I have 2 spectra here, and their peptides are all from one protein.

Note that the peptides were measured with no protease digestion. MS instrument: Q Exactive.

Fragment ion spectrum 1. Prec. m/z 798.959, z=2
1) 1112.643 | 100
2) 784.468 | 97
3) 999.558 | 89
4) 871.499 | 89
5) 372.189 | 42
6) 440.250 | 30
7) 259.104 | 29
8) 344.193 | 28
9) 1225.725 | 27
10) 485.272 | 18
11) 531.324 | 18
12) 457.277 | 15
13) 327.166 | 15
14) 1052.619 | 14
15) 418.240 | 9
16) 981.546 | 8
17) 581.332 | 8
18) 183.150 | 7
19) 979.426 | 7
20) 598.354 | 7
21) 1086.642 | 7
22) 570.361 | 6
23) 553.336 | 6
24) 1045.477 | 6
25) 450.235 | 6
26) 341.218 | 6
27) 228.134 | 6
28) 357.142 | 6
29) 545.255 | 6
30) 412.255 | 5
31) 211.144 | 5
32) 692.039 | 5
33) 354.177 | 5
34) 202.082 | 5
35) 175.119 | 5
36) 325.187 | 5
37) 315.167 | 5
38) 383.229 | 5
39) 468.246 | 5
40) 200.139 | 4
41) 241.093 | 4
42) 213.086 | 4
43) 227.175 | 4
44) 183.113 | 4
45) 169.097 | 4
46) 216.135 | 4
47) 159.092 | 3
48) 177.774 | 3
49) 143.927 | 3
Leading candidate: GSNLLLQSPGVLTAAR
Confidence in the match: very high
Alternatives: nothing close
Assignments:
- 175.119: y1
- 200.139: internal NL-28
- 202.082: internal SN
- 227.175: internal LL
- 228.134: internal NL
- 241.093: b3-18
- 259.104: b3
- 315.167: internal SNL
- 341.218: internal NLL
- 344.193: a4
- 354.177: b4-18
- 372.189: b4
- 418.240: y4
- 457.277: a5
- 468.246: b5-17
- 485.272: b5
- 531.324: y5
- 570.361: a6
- 581.332: b6-17
- 598.354: b6
- 784.468: y8
- 871.499: y9
- 981.546: y10-18
- 999.558: y10
- 1112.643: y11
- 1225.725: y12

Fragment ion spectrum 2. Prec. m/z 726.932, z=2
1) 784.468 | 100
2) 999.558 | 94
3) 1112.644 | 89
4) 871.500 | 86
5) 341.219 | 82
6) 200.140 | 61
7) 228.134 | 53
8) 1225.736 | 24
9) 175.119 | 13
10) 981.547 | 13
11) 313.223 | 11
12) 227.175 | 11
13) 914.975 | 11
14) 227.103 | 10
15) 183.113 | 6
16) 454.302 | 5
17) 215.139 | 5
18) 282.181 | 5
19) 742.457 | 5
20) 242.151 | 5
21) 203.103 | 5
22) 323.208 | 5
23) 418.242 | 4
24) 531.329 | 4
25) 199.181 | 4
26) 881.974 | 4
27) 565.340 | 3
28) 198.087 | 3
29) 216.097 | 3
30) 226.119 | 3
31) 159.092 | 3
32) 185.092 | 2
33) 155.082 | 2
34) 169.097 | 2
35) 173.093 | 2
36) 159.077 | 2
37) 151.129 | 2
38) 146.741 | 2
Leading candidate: NLLLQSPGVLTAAR
Confidence in the match: very high
Alternatives: nothing close
Assignments:
- 155.082: internal PG
- 173.093: internal TA
- 175.119: y1
- 185.092: internal SP
- 198.087: internal QS-18
- 199.181: internal LL-28
- 200.140: a2
- 215.139: internal LT
- 216.097: internal QS
- 227.175: internal LL
- 228.134: b2
- 242.151: internal LQ
- 313.223: a3
- 323.208: b3-18
- 341.219: b3
- 418.242: y4
- 454.302: b4
- 531.329: y5
- 565.340: b5-17
- 784.468: y8
- 871.500: y9
- 981.547: y10-18
- 999.558: y10
- 1112.644: y11
- 1225.736: y12

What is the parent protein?
Protein EVI2A (Evi2a, P20934, Mus musculus).

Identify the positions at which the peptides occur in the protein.
GSNLLLQSPGVLTAAR (196-211), NLLLQSPGVLTAAR (198-211).

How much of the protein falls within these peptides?
16 out of 223 residues (7%).